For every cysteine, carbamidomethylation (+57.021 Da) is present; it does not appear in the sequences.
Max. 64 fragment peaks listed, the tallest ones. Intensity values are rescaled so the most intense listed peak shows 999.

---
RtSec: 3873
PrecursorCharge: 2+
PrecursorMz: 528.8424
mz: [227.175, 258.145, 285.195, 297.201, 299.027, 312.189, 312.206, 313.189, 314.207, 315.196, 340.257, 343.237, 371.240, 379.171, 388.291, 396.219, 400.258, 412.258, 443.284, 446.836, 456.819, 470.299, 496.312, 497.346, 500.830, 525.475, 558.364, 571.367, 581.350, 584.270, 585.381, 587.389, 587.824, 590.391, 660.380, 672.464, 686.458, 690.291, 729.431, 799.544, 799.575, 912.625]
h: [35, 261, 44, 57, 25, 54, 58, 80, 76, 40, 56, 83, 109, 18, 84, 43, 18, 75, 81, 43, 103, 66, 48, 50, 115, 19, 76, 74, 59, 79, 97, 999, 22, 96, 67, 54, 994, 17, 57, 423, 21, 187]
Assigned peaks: 388.291 = y3 +LKK; 587.389 = y6 +GAA; 686.458 = y7 +V; 799.544 = y8 +L; 912.625 = y9 +L; 456.819 = y9 2+; 258.145 = b3 +GSL; 470.299 = b5 +LV; 227.175 = int(LL); 313.189 = int(GAAL); 314.207 = int(SLL)
Candidate peptides:
1. GSLLVGAALKK	0.99
Modified residues: none
Chemical formula: C48H89N13O13
Theoretical neutral mass: 1055.6703 Da
Precursor error: -0.0 ppm
Explained intensity: 65%
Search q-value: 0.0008
Protein: PrgI family protein (SAMN05444388_11241, A0A1M5TU18)
Residues: 35-45
Neutral mass: 1055.670 Da
Peptide ends: one end was not made by the enzyme
Order not fixed by the main ion series: G1-S2, G6-A8, L9-K11

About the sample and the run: Organism(s): Flavobacterium johnsoniae. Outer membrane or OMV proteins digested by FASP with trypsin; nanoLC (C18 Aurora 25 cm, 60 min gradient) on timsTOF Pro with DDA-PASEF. Sample details: medium: CYE medium. Cleaved with trypsin. Analysis was carried out on timsTOF Pro.